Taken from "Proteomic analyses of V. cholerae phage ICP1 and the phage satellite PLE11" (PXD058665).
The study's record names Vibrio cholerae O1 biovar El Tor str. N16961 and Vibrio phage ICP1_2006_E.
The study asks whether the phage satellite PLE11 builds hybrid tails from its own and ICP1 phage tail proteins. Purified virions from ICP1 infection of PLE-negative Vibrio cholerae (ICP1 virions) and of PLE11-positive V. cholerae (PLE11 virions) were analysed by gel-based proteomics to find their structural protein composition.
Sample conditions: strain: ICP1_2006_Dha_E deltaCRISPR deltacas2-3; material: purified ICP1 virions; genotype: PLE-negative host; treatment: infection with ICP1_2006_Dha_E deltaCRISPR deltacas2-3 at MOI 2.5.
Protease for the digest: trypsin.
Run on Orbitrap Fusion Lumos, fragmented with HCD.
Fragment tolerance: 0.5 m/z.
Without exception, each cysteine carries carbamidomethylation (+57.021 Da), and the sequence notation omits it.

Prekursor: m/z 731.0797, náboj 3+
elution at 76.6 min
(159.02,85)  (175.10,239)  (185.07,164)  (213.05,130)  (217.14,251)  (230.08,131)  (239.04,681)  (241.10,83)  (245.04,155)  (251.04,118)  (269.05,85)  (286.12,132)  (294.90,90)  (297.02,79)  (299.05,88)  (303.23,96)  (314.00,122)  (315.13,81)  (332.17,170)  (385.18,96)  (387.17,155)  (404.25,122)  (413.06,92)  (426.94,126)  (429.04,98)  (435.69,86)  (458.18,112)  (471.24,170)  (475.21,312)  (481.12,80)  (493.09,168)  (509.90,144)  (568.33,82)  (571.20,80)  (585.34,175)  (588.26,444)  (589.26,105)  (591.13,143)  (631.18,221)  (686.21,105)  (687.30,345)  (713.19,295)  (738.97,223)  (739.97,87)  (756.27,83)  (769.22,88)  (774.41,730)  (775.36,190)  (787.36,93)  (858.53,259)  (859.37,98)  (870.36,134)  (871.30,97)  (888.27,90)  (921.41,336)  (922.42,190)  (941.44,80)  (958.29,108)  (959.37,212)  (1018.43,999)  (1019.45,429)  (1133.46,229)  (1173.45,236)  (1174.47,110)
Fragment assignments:
y1 +R: 175.10
y2 +K: 303.23
y3 +T: 404.25
y4 +A: 475.21
y5 +L: 588.26
y6 +V: 687.30
y7 +S: 774.41
y8 +F: 921.41
y9 +P: 1018.43
y9^2: 509.90
y10 +N(+0.98): 1133.46
b2 +KT: 230.08
b6: 585.34
b7 +T: 686.21
b8 +T: 787.36
b9 +T: 888.27
b10 +A: 959.37
b12 +VN(+0.98): 1173.45
y4-17: 458.18
y5-17: 571.20
b2-17: 213.05
b3-18: 269.05
b9-18: 870.36
b5 or b10-18^2: 471.24
y5 13C: 589.26
y7 13C: 775.36
y8 13C: 922.42
y9 13C: 1019.45
b12 13C: 1174.47
Candidate sequences: {"KTGAINTTTAVN(+0.98)PFSVLATKR": 0.98}
Modifications: deamidation on N12 | Error: +7.5 ppm | Explained intensity: 57% | Backbone bonds with an ion: 16 of 20 | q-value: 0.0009 | From protein: Putative major head protein (ORF122, F1D1E5) | Protein positions: 168-188 | Order not fixed by the main ion series: K1-T2, G3-N6